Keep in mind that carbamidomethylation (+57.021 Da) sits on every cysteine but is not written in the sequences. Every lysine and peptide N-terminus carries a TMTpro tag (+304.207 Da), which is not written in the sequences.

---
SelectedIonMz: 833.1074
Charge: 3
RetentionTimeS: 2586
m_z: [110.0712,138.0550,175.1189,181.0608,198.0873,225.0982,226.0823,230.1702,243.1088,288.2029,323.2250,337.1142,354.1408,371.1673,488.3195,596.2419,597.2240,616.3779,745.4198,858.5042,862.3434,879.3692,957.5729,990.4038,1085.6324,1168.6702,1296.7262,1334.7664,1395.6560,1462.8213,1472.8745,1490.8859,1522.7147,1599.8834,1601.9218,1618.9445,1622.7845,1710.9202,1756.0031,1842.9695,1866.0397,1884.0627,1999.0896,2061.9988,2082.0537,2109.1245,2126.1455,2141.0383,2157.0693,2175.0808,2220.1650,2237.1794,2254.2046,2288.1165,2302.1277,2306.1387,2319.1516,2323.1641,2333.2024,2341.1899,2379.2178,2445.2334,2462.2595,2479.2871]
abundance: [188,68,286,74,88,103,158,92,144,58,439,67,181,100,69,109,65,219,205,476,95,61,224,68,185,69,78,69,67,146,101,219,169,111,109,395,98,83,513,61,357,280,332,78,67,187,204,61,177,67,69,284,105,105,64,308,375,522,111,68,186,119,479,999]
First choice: QNQQDQHQTQVLEQSILR 90%
Modified residues: only the fixed ones
Molecular formula: C98[13C]7H174N32[15N]2O36
Intensity explained: 20%
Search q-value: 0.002
Species: Rattus norvegicus
Precursor neutral mass: 2496.300 Da
Order taken from the database: Q1-T9, S15-I16
Interpreted peaks: 175.1189: y1; 288.2029: y2; 488.3195: y4; 616.3779: y5; 745.4198: y6; 858.5042: y7; 957.5729: y8; 1085.6324: y9; 1168.6702: y10-18; 1296.7262: y11-18; 1395.6560: b9-17; 1622.7845: b11-17; 371.1673: internal NQQ; 110.0712: immonium H

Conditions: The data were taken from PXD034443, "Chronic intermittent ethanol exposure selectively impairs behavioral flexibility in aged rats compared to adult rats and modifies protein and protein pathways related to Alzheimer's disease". Sampled organism(s): Rattus norvegicus. Sample conditions: material: hippocampus; time: young adult (8 weeks old at start); tmt mix: ethanol gavage and water gavage rats; fraction: 20. Proteins were digested with trypsin. MS used: Q Exactive HF.